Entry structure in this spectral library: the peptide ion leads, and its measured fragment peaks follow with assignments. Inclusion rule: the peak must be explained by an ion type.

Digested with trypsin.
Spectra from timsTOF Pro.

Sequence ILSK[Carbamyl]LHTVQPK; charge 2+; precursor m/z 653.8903
1176.661	28% y10-17
1063.618	91% b9
1063.585	21% y9-17
918.529	26% b8-17
822.475	19% y7
819.467	34% b7-17
735.439	51% b6
709.407	26% y6
645.873	100% p-17^2 13C
645.375	94% p-17^2
644.887	22% p-18^2
580.371	22% b5-18
572.336	66% y5
497.301	26% y8^2
471.294	25% y4
467.306	32% b4-18
372.227	39% y3
227.177	30% b2
P(correct): 90%

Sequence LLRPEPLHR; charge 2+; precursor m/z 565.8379
956.555	8% b8
819.510	32% b7
791.504	41% a7
748.398	100% y6
731.377	4% y6-17
609.366	32% b5
592.337	5% b5-17
581.367	6% a5
557.325	28% p-17^2
556.835	4% p-18^2
522.310	41% y4
452.752	8% y7^2
444.243	4% y7-17^2
383.272	23% b3
374.706	7% y6^2
355.280	8% a3
317.174	5% y5-18^2
295.147	8% y2-17
P(correct): 99%